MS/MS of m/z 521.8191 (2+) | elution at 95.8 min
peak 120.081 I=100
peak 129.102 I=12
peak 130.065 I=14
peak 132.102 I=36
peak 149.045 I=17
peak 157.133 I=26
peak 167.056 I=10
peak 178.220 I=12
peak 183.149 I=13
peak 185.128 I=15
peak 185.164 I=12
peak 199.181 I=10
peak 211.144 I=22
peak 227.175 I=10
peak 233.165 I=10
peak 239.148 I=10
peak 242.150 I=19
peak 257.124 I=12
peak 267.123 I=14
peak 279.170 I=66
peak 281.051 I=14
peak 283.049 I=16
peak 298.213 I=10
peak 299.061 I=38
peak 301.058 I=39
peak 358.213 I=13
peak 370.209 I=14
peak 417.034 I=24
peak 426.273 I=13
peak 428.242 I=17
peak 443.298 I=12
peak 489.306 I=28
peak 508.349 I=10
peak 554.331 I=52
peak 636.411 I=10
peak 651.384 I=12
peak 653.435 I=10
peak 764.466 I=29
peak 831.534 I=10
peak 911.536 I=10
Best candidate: ALLQQPLFL, secure
Elemental formula: C51H83N11O12
Monoisotopic mass: 1041.6223 Da
Precursor mass error: +1.3 ppm
Matched intensity: 62%
Backbone bonds with an ion: 7 of 8
Taxon: Homo sapiens
Measured neutral mass: 1041.624 Da
Assignments:
132.102	y1
279.170	y2
489.306	y4
185.128	b2
298.213	b3
426.273	b4
554.331	b5
651.384	b6
764.466	b7
911.536	b8
157.133	a2
183.149	internal-PL-CO
199.181	internal-LL-CO
211.144	internal-PL
227.175	internal-LL
242.150	internal-LQ
257.124	internal-QQ
358.213	internal-PLF
370.209	internal-LQQ
120.081	immonium F

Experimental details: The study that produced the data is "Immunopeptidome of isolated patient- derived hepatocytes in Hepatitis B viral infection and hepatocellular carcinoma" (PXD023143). Organism(s): Homo sapiens. Experimental condition: extract: HLA-I bound peptides (immunoprecipitation). Which protease was used? None; the peptides were measured undigested. The measurements used Orbitrap Fusion Lumos as the mass spectrometer and HCD for fragmentation.